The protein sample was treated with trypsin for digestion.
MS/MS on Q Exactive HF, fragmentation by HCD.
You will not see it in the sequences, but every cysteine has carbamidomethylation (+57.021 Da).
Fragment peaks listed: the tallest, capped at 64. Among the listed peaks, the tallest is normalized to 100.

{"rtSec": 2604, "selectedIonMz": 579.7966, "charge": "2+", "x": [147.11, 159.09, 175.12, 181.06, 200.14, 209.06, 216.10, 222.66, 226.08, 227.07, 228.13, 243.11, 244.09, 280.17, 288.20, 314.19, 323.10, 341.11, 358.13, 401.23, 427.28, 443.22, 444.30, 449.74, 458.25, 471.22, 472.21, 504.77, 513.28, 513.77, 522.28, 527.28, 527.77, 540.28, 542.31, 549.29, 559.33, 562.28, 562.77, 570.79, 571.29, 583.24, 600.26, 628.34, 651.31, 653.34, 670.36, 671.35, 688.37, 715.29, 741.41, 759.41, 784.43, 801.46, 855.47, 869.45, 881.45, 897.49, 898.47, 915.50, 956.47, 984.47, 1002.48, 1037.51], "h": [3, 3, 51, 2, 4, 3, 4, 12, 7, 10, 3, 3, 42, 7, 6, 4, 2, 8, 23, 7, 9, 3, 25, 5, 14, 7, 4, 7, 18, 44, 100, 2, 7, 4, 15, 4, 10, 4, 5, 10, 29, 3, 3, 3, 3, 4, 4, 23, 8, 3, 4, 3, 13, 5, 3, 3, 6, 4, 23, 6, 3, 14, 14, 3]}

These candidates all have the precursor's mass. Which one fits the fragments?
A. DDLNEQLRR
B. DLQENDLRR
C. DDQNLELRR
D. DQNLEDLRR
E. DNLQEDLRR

D
Totals of matched b and y ions: 5 for A, 8 for B, 5 for C, 16 for D and 10 for E.

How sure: very high
Fragment ions: 175.12 y1, 444.30 y3, 559.33 y4, 280.17 y4 2+, 688.37 y5, 801.46 y6, 401.23 y6 2+, 915.50 y7, 458.25 y7 2+, 522.28 y8 2+, 244.09 b2, 358.13 b3, 471.22 b4, 600.26 b5, 715.29 b6, 984.47 b8, 314.19 y2-NH3, 427.28 y3-NH3, 542.31 y4-NH3, 670.36 y5-H2O, 671.35 y5-NH3, 784.43 y6-NH3, 897.49 y7-H2O, 898.47 y7-NH3, 449.74 y7-NH3 2+, 513.28 y8-H2O 2+, 513.77 y8-NH3 2+, 226.08 b2-H2O, 227.07 b2-NH3, 341.11 b3-NH3, 583.24 b5-NH3, 216.10 a2, 443.22 a4, 956.47 a8, 570.79 prec-H2O 2+, 571.29 prec-NH3 2+, 200.14 int. NL-CO, 228.13 int. NL, 243.11 int. QN